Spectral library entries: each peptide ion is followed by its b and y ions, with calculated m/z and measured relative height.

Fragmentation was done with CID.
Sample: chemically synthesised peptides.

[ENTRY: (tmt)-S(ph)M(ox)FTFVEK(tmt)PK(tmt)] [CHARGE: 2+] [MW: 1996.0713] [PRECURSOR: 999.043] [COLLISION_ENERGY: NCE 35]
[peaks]
376.276/34 "y1", 397.169/5 "b1", 473.328/100 "y2", 529.852/4 "y5++", 544.204/3 "b2",
653.910/3 "y7++", 691.272/6 "b3", 727.445/4 "y8++", 762.882/14 "b8++", 792.320/5 "b4",
800.962/12 "y9++", 811.409/53 "b9++", 830.586/67 "y3", 939.388/6 "b5", 959.629/88 "y4",
1038.457/15 "b6", 1058.697/24 "y5", 1167.500/34 "b7", 1205.766/24 "y6", 1306.813/11 "y7",
1453.882/4 "y8", 1524.757/29 "b8", 1600.917/9 "y9", 1621.810/1 "b9"